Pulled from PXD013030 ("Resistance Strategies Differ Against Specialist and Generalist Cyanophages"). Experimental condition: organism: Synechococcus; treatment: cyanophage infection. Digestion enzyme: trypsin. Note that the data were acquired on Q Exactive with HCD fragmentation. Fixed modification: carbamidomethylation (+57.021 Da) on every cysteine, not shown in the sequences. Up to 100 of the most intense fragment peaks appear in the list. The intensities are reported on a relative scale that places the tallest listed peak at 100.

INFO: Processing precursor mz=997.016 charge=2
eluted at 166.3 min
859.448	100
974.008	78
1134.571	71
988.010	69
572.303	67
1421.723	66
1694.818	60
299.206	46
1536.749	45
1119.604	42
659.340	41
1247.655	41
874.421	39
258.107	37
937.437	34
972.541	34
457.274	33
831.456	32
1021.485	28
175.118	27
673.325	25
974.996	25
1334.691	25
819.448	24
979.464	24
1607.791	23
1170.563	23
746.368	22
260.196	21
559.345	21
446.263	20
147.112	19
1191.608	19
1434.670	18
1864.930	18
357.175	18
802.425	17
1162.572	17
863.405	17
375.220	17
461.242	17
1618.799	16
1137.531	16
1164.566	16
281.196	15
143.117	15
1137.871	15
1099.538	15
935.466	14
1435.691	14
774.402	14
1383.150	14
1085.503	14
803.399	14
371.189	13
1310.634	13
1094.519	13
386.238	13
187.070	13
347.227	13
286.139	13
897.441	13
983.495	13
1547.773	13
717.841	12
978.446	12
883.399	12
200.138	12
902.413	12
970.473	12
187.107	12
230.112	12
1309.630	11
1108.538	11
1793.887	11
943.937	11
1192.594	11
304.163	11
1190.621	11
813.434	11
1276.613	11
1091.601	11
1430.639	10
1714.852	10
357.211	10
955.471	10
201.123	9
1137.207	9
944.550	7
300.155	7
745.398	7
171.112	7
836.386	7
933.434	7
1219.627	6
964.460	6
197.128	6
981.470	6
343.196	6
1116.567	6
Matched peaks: 147.112: y1 +K | 260.196: y2 +L | 375.220: y3 +S(+27.99) | 446.263: y4 +A | 559.345: y5 +L | 745.398: y7 +GE | 802.425: y8 +G | 859.448: y9 +G | 972.541: y10 +I | 1119.604: y11 +F | 1190.621: y12 +A | 1247.655: y13 +G | 1334.691: y14 +S | 1421.723: y15 +S | 1536.749: y16 +D | 1607.791: y17 +A | 1694.818: y18 +S | 1793.887: y19 +V | 897.441: y19++ | 1864.930: y20 +A | 200.138: b2 +KA | 299.206: b3 +V | 386.238: b4 +S | 457.274: b5 +A | 572.303: b6 +D | 659.340: b7 +S | 746.368: b8 +S | 803.399: b9 +G | 874.421: b10 +A | 1021.485: b11 +F | 1134.571: b12 +I | 1191.608: b13 +G | 1434.670: b16 +GGE | 717.841: b16++ | 1547.773: b17 +L | 774.402: b17++ | 1618.799: b18 +A | 357.211: y3-H2O | 281.196: b3-H2O | 1116.567: b12-H2O | 988.010: precursor-H2O++ | 143.117: AV-CO internal | 171.112: AV internal | 187.070: AD internal | 187.107: VS internal | 300.155: GEL internal | 357.175: GGEL internal | 371.189: GELA internal
Top candidate: KAVSADSSGAFIGGGELAS(+27.99)LK, 90%
PTMs: formylation on S19
Monoisotopic mass: 1992.0164 Da
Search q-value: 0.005
Observed mass: 1992.017 Da